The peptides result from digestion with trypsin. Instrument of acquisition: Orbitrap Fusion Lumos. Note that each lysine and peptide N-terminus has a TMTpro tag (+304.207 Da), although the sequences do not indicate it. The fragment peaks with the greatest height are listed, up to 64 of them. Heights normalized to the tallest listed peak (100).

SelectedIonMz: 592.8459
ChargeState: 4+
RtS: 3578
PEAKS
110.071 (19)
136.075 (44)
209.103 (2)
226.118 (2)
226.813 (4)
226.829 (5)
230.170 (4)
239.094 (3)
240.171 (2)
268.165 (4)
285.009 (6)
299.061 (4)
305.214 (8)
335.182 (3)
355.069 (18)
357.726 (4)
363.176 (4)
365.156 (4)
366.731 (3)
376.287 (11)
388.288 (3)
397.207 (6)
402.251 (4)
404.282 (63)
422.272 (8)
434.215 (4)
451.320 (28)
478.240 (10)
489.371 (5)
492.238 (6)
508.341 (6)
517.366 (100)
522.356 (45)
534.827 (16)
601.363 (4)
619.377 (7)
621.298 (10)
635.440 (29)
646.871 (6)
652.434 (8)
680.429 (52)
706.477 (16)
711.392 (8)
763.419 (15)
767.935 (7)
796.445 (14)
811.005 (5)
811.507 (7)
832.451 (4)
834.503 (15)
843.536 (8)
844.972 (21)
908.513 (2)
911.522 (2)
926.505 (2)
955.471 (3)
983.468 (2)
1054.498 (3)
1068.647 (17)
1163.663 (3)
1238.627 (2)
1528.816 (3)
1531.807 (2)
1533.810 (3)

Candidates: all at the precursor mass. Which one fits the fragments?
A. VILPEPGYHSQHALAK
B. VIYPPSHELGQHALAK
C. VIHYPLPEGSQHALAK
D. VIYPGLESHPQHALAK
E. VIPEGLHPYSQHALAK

D, peptide VIYPGLESHPQHALAK.

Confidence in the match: 99%
Fragment annotation:
451.320 y1+
522.356 y2+
635.440 y3+
706.477 y4+
843.536 y5+
422.272 y5++
1068.647 y7+
534.827 y7++
646.871 y9++
711.392 y10++
767.935 y11++
796.445 y12++
844.972 y13++
926.505 y14++
404.282 b1+
517.366 b2+
680.429 b3+
834.503 b5+
1163.663 b8+
763.419 b11++
376.287 a1+
489.371 a2+
652.434 a3+
209.103 int HA
226.118 int PQ
268.165 int PGL
363.176 int HPQ
397.207 int PGLE
434.215 int PQHA
621.298 int PGLESH
110.071 immonium H
136.075 immonium Y
305.214 whole tag